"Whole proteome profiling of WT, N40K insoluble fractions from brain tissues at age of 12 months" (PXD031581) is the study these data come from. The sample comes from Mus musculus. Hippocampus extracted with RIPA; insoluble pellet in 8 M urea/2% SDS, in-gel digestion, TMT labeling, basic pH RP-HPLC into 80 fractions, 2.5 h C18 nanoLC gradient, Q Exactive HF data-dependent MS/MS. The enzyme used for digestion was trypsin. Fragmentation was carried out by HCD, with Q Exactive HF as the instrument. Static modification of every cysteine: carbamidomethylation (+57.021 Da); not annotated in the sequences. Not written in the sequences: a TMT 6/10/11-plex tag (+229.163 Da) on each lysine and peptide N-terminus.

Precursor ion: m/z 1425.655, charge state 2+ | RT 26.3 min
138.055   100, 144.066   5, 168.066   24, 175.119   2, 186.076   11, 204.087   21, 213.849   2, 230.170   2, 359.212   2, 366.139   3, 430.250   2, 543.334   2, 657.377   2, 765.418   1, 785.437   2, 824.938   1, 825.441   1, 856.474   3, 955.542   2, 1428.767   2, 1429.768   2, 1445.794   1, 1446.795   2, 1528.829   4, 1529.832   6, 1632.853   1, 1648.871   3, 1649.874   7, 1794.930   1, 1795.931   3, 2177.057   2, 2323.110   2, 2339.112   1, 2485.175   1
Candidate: EALNQAVN(HexNAc3Hex4Fuc1)TTR as its M+1 isotope
Estimated probability: 90%
Next best: none in contention
Chemical formula: C111[13C]4H194N21[15N]O60 | Theoretical neutral mass: 2848.2910 Da | Matched intensity: 90% | Bond coverage: 8 of 10 | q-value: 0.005
Fragment assignments: {"oxonium HexNAc fragment": 138.055, "oxonium HexNAc fragment": 144.066, "oxonium HexNAc-2H2O": 168.066, "y1": 175.119, "oxonium HexNAc-H2O": 186.076, "oxonium HexNAc": 204.087, "cleaved tag": 230.170, "b1": 359.212, "oxonium HexHexNAc": 366.139, "b2": 430.250, "b3": 543.334, "b4": 657.377, "b5": 785.437, "Y1++": 824.938, "Y1++ iso1": 825.441, "b6": 856.474, "b7": 955.542, "Y0": 1445.794, "Y0 iso1": 1446.795, "Y1": 1648.871, "Y1 iso1": 1649.874, "Y1+Fuc": 1794.930, "Y1+Fuc iso1": 1795.931}